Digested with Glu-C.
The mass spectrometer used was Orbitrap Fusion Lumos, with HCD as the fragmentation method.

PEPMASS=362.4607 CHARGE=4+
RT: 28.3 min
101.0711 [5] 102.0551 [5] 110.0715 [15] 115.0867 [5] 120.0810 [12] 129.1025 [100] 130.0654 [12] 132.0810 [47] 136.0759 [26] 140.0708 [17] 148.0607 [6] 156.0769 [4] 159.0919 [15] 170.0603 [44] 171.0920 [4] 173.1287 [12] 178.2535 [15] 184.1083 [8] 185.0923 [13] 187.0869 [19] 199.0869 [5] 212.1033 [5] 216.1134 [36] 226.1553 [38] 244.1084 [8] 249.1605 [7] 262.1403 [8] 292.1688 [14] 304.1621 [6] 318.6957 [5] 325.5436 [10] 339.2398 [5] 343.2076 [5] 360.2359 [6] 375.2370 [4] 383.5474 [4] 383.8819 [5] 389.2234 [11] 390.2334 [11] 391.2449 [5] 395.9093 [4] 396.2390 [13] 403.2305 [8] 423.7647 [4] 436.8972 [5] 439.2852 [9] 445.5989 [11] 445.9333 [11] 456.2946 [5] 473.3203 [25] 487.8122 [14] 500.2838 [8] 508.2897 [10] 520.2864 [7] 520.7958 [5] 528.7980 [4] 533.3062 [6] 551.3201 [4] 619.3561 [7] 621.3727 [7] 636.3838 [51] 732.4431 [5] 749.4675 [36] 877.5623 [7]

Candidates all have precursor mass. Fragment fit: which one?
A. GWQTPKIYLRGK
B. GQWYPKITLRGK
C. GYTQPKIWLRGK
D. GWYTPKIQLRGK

A: GWQTPKIYLRGK. Looking at matched b and y ions, we get 11 for A, 2 for B, 2 for C and 3 for D.

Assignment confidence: 99%
Annotated peaks: immonium Q 101.07, y1-H2O+ 129.10, immonium Y 136.08, immonium W 159.09, a2+ 216.11, b2+ 244.11, y5++ 318.70, y8+++ 325.54, internal PKI 339.24, y3-NH3+ 343.21, y3+ 360.24, y6++ 375.24, y7++ 439.29, y4-NH3+ 456.29, y4+ 473.32, y8++ 487.81, y5-NH3+ 619.36, y5+ 636.38, y6-NH3+ 732.44, y6+ 749.47, y7+ 877.56